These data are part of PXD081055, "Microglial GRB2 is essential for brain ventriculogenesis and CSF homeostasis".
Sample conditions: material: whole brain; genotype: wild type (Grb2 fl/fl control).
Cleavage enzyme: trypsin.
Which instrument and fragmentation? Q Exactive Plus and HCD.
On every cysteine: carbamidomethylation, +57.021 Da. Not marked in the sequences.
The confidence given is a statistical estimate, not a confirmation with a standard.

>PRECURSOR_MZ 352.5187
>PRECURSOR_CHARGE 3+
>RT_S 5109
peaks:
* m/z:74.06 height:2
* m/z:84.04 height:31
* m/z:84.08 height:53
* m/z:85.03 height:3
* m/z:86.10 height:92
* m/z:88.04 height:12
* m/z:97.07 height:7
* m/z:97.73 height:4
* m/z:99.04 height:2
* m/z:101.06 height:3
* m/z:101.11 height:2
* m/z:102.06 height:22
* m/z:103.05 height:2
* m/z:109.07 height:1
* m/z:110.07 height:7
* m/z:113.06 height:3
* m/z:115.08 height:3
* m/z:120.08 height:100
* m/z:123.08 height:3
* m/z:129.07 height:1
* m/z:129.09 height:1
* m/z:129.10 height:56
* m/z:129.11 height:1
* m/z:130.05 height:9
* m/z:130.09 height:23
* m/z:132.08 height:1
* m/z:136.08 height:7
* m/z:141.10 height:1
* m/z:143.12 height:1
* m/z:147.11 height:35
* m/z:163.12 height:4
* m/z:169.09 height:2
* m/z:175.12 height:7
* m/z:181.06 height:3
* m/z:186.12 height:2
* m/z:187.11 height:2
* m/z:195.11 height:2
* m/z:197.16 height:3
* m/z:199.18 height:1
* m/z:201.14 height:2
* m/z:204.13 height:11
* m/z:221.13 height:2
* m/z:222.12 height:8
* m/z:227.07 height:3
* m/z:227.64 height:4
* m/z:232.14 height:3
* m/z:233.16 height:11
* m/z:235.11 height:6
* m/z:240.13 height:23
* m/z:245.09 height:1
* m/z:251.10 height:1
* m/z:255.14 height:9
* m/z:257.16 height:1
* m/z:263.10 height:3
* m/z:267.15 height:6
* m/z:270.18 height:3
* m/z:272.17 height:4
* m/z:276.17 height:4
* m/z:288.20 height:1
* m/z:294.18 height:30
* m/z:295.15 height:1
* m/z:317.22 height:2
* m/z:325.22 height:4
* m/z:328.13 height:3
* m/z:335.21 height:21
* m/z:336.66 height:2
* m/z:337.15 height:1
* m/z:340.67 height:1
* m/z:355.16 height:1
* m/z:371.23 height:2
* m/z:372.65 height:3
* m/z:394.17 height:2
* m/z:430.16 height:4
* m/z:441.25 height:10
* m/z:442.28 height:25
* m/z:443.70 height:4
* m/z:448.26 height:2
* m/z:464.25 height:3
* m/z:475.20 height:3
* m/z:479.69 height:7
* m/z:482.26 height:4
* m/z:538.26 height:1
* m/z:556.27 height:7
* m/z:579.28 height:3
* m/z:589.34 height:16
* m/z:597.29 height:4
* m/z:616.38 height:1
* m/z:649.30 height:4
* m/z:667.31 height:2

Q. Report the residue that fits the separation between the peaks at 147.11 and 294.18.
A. The match is phenylalanine (F): gap 147.07, residue mass 147.07.

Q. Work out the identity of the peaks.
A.
| m/z | ion |
|---|---|
| 74.06 | y1(2+) |
| 84.04 | Imm-E-18 |
| 84.08 | Imm-K-17 |
| 86.10 | Imm-L/I |
| 88.04 | Imm-D |
| 101.11 | Imm-K |
| 102.06 | a1 |
| 120.08 | Imm-F |
| 129.10 | y1-18 |
| 130.09 | y1-17 |
| 147.11 | y1 |
| 221.13 | y3(2+) |
| 235.11 | internal DF-28 |
| 240.13 | b2-18 |
| 263.10 | internal DF |
| 276.17 | y2-18 |
| 294.18 | y2 |
| 371.23 | b3 |
| 441.25 | y3 |
| 482.26 | b4-18 |
| 538.26 | y4-18 |
| 556.27 | y4 |
| 597.29 | b5-18 |
| 667.31 | y5-18 |

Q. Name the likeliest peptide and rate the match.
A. EKLEDFFK
Match probability: 99%
Runners-up: none

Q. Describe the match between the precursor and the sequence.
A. The mass error is +0.7 ppm, as the calculated m/z is 352.5184.

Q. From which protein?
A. Sorting nexin-6 (Snx6, Q6P8X1), residues 182 to 189.